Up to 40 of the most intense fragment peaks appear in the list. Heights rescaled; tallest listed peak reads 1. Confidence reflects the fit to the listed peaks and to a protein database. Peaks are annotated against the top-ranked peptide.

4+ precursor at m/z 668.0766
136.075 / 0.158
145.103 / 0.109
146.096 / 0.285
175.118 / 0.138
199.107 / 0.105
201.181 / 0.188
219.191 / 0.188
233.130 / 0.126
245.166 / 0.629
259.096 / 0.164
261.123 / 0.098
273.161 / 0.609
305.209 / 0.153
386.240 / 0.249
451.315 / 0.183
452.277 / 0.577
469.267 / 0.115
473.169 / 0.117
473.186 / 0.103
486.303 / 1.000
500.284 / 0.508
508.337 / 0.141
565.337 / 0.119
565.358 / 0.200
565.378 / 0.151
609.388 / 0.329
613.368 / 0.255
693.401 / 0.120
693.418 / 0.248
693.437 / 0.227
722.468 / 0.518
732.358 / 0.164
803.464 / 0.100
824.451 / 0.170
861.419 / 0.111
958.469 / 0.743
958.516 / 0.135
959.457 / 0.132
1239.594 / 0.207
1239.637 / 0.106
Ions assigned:
- 175.118: y1 +R
- 486.303: y4 +PTL
- 732.358: y6 +MD
- 861.419: y7 +E
- 958.469: y8 +P
- 452.277: b1 +[iTRAQ8plex]-F
- 565.358: b2 +L
- 693.418: b3 +Q
- 824.451: b4 +M
- 1239.594: b8
- 469.267: y4-NH3
- 473.169: internal-PEMD
- 136.075: Y immonium
- 305.209: intact tag
Call: [iTRAQ8plex]-FLQMADDNPYVIPEMDPTLR (confidence 99%)
Elemental formula: C112[13C]7H185N28[15N]O36S2
Precursor error: -15.4 ppm
Intensity explained: 41%
Bond coverage: 10 of 19
Protein's organism: Arachis hypogaea
Measured neutral mass: 2668.277 Da

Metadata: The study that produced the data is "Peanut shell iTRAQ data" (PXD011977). The sample is from Arachis hypogaea. Digested with trypsin. Instrument for these spectra: TripleTOF 5600.